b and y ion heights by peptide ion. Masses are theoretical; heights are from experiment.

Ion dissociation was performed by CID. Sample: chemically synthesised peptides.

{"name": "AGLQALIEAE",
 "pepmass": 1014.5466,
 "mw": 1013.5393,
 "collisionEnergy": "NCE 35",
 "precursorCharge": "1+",
 "mass_to_charge": [370.208,441.246,554.330,574.308,645.345,667.414,773.404,796.456,867.493,886.488],
 "I": [2,3,23,2,3,48,3,58,100,2],
 "label": ["b4","b5","b6","y5","y6","b7","y7","b8","b9","y8"]}

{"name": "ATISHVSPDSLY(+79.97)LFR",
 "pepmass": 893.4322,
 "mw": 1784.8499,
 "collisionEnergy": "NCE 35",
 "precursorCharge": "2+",
 "mass_to_charge": [286.176,322.187,348.687,373.208,435.271,454.727,510.267,545.752,589.268,609.336,638.802,676.300,678.301,696.367,707.332,750.848,791.385,793.420,806.376,807.390,857.914,878.417,908.447,993.444,1090.497,1108.563,1177.529,1276.597,1351.593,1413.656,1464.677,1500.688,1611.745],
 "I": [2,2,2,2,2,5,12,4,2,45,2,4,21,20,14,21,9,11,7,14,22,66,7,20,55,10,100,27,3,4,4,2,6],
 "label": ["b3","y2","b7++","b4","y3","b9++","b5","y8++","y9++","b6","y10++","b12++","y4","b7","y11++","y12++","y5","b8","b14++","y13++","y14++","y6","b9","y7","y8","b11","y9","y10","b12","y11","b13","y12","b14"]}

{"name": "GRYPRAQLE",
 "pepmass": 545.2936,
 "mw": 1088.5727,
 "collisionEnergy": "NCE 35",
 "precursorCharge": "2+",
 "mass_to_charge": [214.130,261.145,315.677,351.196,357.201,377.193,389.203,415.225,438.732,460.240,471.767,474.246,516.783,616.341,630.347,701.384,713.394,829.443,876.457],
 "I": [33,28,30,23,5,33,6,45,8,6,55,2,16,11,9,6,100,3,100],
 "label": ["b2","y2","b5++","b6++","y6++","b3","y3","b7++","y7++","y4","b8++","b4","y8++","y5","b5","b6","y6","b7","y7"]}

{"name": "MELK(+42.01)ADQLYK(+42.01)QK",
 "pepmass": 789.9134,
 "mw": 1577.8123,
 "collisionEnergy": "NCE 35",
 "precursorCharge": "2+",
 "mass_to_charge": [275.171,429.705,445.277,544.280,608.340,615.317,652.831,716.861,721.424,730.344,849.483,858.403,964.510,971.487,1035.547,1134.550,1304.656,1432.714],
 "I": [4,1,21,3,31,12,2,1,14,29,28,3,41,7,100,8,7,4],
 "label": ["y2","b7++","y3","b4","y4","b5","b10++","b11++","y5","b6","y6","b7","y7","b8","y8","b9","b10","b11"]}

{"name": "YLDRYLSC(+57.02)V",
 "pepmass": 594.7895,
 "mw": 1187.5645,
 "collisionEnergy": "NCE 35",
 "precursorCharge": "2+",
 "mass_to_charge": [277.155,278.117,365.149,392.182,399.202,412.719,456.235,456.716,478.233,513.258,536.250,548.283,641.296,711.346,797.397,824.430,911.462,912.424,1025.508,1071.493],
 "I": [10,22,42,3,2,2,4,6,7,11,54,8,4,9,5,100,39,44,1,8],
 "label": ["b2","y2","y3","b3","y6++","b6++","b7++","y7++","y4","y8++","b8++","b4","y5","b5","y6","b6","b7","y7","y8","b8"]}